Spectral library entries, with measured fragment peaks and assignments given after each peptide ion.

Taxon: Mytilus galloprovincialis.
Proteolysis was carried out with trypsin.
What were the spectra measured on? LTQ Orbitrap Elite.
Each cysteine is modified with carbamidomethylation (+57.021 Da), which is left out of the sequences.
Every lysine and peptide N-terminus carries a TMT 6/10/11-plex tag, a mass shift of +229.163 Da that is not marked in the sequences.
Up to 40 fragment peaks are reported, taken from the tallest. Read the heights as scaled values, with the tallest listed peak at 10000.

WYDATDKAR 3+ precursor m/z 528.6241
(132.141, 861)  (136.076, 865)(imm Y)  (158.092, 563)(y1-NH3)  (175.119, 2258)(y1)  (219.134, 592)  (230.170, 4993)(whole tag)  (253.242, 9404)  (255.248, 671)  (255.261, 10000)  (257.255, 7622)
(257.267, 870)  (259.274, 5356)  (261.268, 8145)  (317.176, 1022)  (376.276, 417)  (388.254, 452)(a1)  (416.250, 976)(b1)  (579.312, 687)(b2)  (694.338, 3679)(b3)  (701.410, 623)(y4-NH3)
(714.371, 470)  (765.376, 695)(b4)  (890.523, 405)(y6)  (895.585, 473)  (898.508, 677)  (981.448, 1199)(b6)  (998.475, 616)  (1005.550, 1071)(y7)  (1168.614, 1860)(y8)  (1180.562, 718)
(1253.579, 605)  (1267.599, 862)  (1269.595, 1255)  (1271.608, 1268)  (1273.620, 912)  (1275.608, 703)  (1383.022, 442)  (1423.207, 519)  (1452.476, 409)  (1576.468, 594)
Posterior probability: 99%

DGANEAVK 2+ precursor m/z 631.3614
(173.149, 343)  (188.159, 366)  (230.170, 4639)(whole tag)  (251.247, 8462)  (253.241, 8008)  (255.248, 385)  (255.261, 7847)  (257.255, 7793)  (259.261, 591)  (261.268, 10000)
(301.244, 687)  (329.238, 734)  (345.197, 1028)(b1)  (351.311, 342)  (376.276, 1832)(y1)  (402.218, 333)(b2)  (457.296, 429)  (475.346, 650)(y2)  (546.381, 567)(y3)  (562.339, 2744)
(587.298, 1066)(b4)  (604.348, 395)  (677.365, 1031)  (688.344, 865)(a5)  (701.369, 1484)  (716.342, 1810)(b5)  (759.384, 703)(a6)  (787.377, 2815)(b6)  (801.397, 496)  (806.408, 397)
(886.446, 1593)(b7)  (904.456, 528)  (917.523, 1310)(y7)  (934.464, 555)  (1032.535, 716)  (1087.558, 439)  (1088.562, 500)  (1103.588, 2054)  (1104.591, 6509)  (1107.595, 2303)
Posterior probability: 99%

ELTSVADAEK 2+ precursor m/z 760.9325
(136.076, 882)  (175.119, 658)  (175.156, 497)  (230.170, 5190)(whole tag)  (251.248, 8765)  (257.255, 8149)  (261.268, 10000)  (331.218, 1909)(a1)  (359.213, 4131)(b1)  (376.276, 2103)(y1)
(444.301, 593)(a2)  (458.280, 533)  (472.296, 1000)(b2)  (505.318, 1013)(y2)  (545.350, 501)(a3)  (572.305, 471)  (573.346, 1115)(b3)  (576.355, 2979)(y3)  (630.327, 577)  (632.381, 712)(a4)
(660.377, 2512)(b4)  (691.383, 943)(y4)  (700.367, 1243)  (731.447, 792)  (741.432, 674)(b5-H2O)  (830.482, 1262)(b6)  (861.485, 493)(y6)  (928.482, 462)  (945.509, 3804)(b7)  (948.520, 1108)(y7)
(1016.541, 836)(b8)  (1049.572, 1636)(y8)  (1145.583, 740)(b9)  (1162.644, 886)(y9)  (1229.938, 486)  (1292.696, 508)  (1346.708, 603)  (1362.728, 2598)  (1364.742, 4597)  (1366.743, 1564)
Posterior probability: 99%

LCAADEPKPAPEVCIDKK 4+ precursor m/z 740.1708
(230.170, 5508)(whole tag)  (253.242, 8965)  (257.255, 10000)  (261.268, 7676)  (326.170, 553)(int. PEV)  (343.254, 608)(b1)  (376.275, 1011)(y1)  (471.314, 561)  (645.359, 587)(b4)  (733.533, 1447)(y2)
(760.385, 5942)(b5)  (776.437, 798)  (848.559, 570)(y3)  (861.432, 602)(a6)  (889.429, 3884)(b6)  (1003.503, 1006)  (1121.678, 912)(y5)  (1142.441, 620)  (1159.633, 657)  (1164.611, 559)
(1188.612, 743)  (1194.654, 568)  (1251.672, 743)  (1266.332, 611)  (1287.729, 677)  (1291.714, 1445)  (1321.686, 999)  (1322.718, 834)  (1323.702, 2332)  (1325.719, 1381)(b8-H2O)
(1408.613, 570)  (1435.521, 574)  (1446.829, 1836)(y8)  (1457.792, 925)  (1459.808, 841)  (1460.801, 1147)  (1614.915, 2231)(y10)  (1670.628, 587)  (1779.615, 673)  (1825.662, 645)
Posterior probability: 99%